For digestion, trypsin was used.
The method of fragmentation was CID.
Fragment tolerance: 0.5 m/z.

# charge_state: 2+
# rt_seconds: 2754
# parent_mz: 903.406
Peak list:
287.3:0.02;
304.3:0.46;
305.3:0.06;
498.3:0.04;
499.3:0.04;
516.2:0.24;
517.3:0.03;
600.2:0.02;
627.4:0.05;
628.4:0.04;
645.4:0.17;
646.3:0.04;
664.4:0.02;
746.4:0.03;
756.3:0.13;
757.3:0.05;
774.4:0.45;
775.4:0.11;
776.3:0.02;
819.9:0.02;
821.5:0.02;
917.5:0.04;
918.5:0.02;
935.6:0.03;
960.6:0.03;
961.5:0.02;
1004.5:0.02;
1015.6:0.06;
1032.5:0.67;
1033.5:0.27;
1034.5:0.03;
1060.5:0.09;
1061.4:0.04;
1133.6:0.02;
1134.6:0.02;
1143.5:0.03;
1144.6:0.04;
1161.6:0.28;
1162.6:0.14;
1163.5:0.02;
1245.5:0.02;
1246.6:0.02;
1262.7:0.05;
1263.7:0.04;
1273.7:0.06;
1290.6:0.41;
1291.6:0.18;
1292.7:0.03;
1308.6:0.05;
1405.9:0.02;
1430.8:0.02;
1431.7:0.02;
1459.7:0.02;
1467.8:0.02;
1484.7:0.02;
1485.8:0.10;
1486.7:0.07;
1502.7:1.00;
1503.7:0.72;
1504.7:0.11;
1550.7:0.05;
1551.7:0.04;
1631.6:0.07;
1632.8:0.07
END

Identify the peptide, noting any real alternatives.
{"VRNQFTGNDEEPDER": "confident, 99%"}

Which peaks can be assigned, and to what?
ion	m/z
y2	304.3
b4	498.3
y4-NH3	499.3
y4	516.2
y4+i	517.3
y5 or b5	645.4
b6	746.4
y6-H2O	756.3
y6	774.4
y6+i	775.4
b8	917.5
b8+i	918.5
b9-NH3	1015.6
b9	1032.5
b9+i	1033.5
y9	1060.5
y9+i	1061.4
a10	1133.6
y10 or b10	1161.6
a11	1262.7
b11-NH3	1273.7
b11	1290.6
b11+i	1291.6
y11	1308.6
b13-H2O	1484.7
b13-NH3	1485.8
b13-NH3+i	1486.7
b13	1502.7
b13+i	1503.7
y13	1550.7
y13+i	1551.7
b14	1631.6
b14+i	1632.8

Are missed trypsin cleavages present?
The chain stayed uncut after R2, which makes 1.

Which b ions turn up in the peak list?
b4, b6, b8, b9, b11, b13 and b14.

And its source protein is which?
AAA family ATPase (AZI87_07965, A0A161PFA4, Bdellovibrio bacteriovorus), residues 561 to 575 (other genes whose proteins hold it: 3).

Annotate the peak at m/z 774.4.
At m/z 774.4 the ion is y6, which denotes the last 6 residues (EEPDER), charge 1+.